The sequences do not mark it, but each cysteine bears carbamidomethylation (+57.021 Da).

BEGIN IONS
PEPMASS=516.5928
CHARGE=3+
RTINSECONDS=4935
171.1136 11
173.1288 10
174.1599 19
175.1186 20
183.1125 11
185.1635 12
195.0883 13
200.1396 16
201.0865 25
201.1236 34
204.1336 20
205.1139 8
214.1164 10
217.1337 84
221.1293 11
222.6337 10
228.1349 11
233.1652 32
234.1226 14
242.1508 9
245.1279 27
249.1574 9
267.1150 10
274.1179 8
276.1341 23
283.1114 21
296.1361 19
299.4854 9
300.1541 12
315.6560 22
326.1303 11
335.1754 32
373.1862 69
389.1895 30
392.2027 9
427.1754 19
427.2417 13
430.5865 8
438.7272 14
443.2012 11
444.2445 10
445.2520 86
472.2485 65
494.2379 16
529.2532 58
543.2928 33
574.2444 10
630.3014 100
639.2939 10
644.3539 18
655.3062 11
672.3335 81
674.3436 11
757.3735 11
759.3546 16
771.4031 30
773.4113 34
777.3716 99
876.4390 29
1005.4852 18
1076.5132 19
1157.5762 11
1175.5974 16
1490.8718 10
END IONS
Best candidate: PFQVAEVFTGHMGK (99%)
Modified residues: none
Intensity explained: 69%
Backbone bonds with an ion: 10 of 13
Order taken from the database: P1-F2, G10-H11, G13-K14
Fragment annotation:
171.11: int. VA
195.09: int. GH
200.14: int. QV-CO
201.09: int. AE
204.13: y2
217.13: a2
228.13: int. QV
245.13: b2
276.13: int. FQ
296.14: int. TGH
300.15: int. VAE
315.66: y6++
326.13: int. GHM
335.18: y3
373.19: b3
389.19: y7++
427.18: int. TGHM
438.73: y8++
443.20: int. FTGH
472.25: b4
494.24: y9-H2O++
529.25: y5
543.29: b5
630.30: y6
655.31: b6-NH3
672.33: b6
759.35: y7-H2O
771.40: b7
777.37: y7
876.44: y8
1005.49: y9
1076.51: y10
1157.58: y11-H2O
1175.60: y11

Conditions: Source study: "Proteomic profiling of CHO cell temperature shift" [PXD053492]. The sample was sourced from Cricetulus griseus. Sample conditions: strain: CHO-K1 (monoclonal antibody producing); material: cells; medium: SFM-II; treatment: temperature shift to 31 °C. Peptides were produced with trypsin as the protease. Recorded with HCD fragmentation (instrument: Orbitrap Eclipse).